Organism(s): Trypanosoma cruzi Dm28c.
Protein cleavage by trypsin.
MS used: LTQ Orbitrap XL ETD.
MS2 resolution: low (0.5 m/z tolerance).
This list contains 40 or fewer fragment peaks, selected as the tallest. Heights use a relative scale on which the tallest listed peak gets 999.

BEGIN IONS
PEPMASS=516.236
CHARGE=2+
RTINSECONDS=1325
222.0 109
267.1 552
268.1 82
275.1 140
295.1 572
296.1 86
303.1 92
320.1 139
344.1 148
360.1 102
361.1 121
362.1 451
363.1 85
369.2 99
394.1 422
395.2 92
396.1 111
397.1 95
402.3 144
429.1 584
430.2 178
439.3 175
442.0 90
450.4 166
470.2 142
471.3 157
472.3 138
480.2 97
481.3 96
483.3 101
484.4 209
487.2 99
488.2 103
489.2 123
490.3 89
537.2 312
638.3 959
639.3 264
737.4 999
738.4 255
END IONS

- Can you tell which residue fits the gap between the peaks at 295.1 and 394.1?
  The distance between the peaks is 99.0, which fits the residue mass of valine (V), 99.1.

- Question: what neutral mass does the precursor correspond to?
  1030.457 Da, found by subtracting 1.00728 from the m/z and multiplying the difference by 2.

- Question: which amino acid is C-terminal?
  Arginine (R)

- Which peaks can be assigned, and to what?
  m/z 303.1: y2 +QR
m/z 537.2: y4 +SM(ox)
m/z 638.3: y5 +T
m/z 737.4: y6 +V
m/z 369.2: y6(2+)
m/z 295.1: b2 +MY
m/z 394.1: b3 +V
m/z 267.1: a2
m/z 395.2: b3+i
m/z 639.3: y5+i
m/z 738.4: y6+i

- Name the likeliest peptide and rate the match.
  MYVTSM(ox)QR
Confidence: 99%

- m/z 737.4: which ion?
  The ion y6 gives the peak at m/z 737.4; it corresponds to the last 6 residues (VTSMQR), charge 1+.

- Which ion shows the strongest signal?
  The peak at m/z 737.4 is y6: the last 6 residues (VTSMQR), charge 1+.

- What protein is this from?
  Thiol-dependent reductase 1 (TCDM_06784, V5DBY4), residues 187 to 194.

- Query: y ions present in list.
  y2, y4, y5 and y6.